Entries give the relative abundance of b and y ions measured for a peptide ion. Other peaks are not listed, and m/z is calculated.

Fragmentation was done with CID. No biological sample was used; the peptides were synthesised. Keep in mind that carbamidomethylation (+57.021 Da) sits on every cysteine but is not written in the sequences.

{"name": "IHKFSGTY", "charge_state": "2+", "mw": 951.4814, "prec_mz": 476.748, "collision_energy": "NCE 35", "mzs": [182.081, 251.150, 283.129, 340.150, 379.245, 386.211, 420.206, 427.182, 526.314, 574.251, 613.346, 670.367, 702.346, 771.415, 839.405], "intensities": [19, 34, 3, 1, 3, 11, 100, 1, 3, 4, 2, 3, 61, 20, 6], "ann": ["y1", "b2", "y2", "y3", "b3", "b7++", "y7++", "y4", "b4", "y5", "b5", "b6", "y6", "b7", "y7"]}

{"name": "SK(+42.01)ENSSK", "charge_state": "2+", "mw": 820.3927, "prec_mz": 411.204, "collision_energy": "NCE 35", "mzs": [147.113, 258.145, 294.635, 321.177, 338.151, 367.688, 387.187, 435.220, 501.230, 564.262, 675.294], "intensities": [3, 37, 2, 7, 3, 11, 10, 11, 3, 100, 1], "ann": ["y1", "b2", "b5++", "y3", "b6++", "y6++", "b3", "y4", "b4", "y5", "b6"]}

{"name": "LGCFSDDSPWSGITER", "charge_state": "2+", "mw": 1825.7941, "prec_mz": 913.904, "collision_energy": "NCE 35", "mzs": [304.162, 331.143, 405.209, 478.212, 518.293, 565.244, 575.315, 662.347, 680.271, 748.836, 795.298, 828.852, 848.426, 857.362, 882.330, 945.479, 979.383, 1032.511, 1147.538, 1165.462, 1252.494, 1262.565, 1309.515, 1349.597, 1422.599, 1496.665, 1523.647, 1652.690], "intensities": [2, 5, 26, 2, 3, 3, 27, 37, 9, 1, 18, 20, 9, 6, 28, 100, 3, 48, 30, 12, 10, 24, 3, 32, 25, 14, 4, 6], "ann": ["y2", "b3", "y3", "b4", "y4", "b5", "y5", "y6", "b6", "y13++", "b7", "y14++", "y7", "y15++", "b8", "y8", "b9", "y9", "y10", "b10", "b11", "y11", "b12", "y12", "b13", "y13", "b14", "b15"]}